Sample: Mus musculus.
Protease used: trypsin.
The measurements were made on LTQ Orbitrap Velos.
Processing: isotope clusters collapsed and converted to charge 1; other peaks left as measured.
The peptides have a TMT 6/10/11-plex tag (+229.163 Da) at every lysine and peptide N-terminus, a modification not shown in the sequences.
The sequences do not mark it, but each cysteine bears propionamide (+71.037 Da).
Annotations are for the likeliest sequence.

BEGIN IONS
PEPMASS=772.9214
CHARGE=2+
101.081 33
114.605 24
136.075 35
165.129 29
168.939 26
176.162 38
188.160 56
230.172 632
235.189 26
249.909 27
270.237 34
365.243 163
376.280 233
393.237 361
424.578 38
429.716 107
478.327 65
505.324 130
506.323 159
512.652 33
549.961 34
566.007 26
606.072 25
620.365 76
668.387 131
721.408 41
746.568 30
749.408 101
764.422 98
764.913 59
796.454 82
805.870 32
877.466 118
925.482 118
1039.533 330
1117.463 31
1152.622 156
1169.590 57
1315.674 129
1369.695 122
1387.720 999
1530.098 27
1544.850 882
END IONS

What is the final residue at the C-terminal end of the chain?
The residue is lysine (K).

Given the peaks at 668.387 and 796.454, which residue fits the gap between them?
The gap amounts to 128.067; the matching residue is glutamine (Q) at residue mass 128.059.

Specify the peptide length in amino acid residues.
8 amino acid residues.

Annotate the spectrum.
imm Y = 136.075, whole tag = 230.172, a1 = 365.243, y1 = 376.280, b1 = 393.237, a2 = 478.327, y2 = 505.324, b2 = 506.323, b3 = 620.365, y3 = 668.387, b4 = 749.408, parent-NH3++ = 764.422, y4 = 796.454, b5 = 877.466, y5 = 925.482, y6 = 1039.533, y7 = 1152.622, b7 = 1169.590, parent = 1544.850

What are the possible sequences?
YINEQYEK
Posterior probability: 99%
Close rivals: -

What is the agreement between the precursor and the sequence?
-0.4 ppm, based on a calculated m/z of 772.9217.

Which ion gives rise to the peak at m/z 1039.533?
It is y6 at m/z 1039.533: the last 6 residues (NEQYEK), charge 1+.

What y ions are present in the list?
y1, y2, y3, y4, y5, y6 and y7.

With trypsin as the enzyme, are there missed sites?
There are none.